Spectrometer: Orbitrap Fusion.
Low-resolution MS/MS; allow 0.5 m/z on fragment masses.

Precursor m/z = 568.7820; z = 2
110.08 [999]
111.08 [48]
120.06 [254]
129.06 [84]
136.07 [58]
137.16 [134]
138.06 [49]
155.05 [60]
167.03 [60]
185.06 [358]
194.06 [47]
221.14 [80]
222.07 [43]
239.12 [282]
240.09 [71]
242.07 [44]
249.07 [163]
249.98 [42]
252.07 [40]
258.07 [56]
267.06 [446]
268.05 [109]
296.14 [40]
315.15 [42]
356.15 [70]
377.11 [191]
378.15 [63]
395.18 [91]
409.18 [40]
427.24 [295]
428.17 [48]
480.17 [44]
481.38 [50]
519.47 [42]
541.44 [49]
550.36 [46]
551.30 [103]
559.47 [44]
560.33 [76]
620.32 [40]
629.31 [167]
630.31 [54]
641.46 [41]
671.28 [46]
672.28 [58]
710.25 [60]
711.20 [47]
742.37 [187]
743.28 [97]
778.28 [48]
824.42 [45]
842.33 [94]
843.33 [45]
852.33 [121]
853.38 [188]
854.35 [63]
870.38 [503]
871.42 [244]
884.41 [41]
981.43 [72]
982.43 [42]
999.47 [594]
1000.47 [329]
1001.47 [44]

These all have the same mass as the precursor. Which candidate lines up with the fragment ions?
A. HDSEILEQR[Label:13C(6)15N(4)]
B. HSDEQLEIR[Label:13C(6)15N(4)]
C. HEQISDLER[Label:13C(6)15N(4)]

C

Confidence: confident
Peaks accounted for: 185.06 y1+; 427.24 y3+; 629.31 y5+; 315.15 y5++; 742.37 y6+; 870.38 y7+; 999.47 y8+; 267.06 b2+; 395.18 b3+; 710.25 b6+; 167.03 y1-H2O+; 296.14 y2-H2O+; 409.18 y3-H2O+; 852.33 y7-H2O+; 853.38 y7-NH3+; 981.43 y8-H2O+; 249.07 b2-H2O+; 377.11 b3-H2O+; 239.12 a2+; 428.17 y3+ M+1; 630.31 y5+ M+1; 743.28 y6+ M+1; 854.35 y7-NH3+ M+1; 871.42 y7+ M+1; 1000.47 y8+ M+1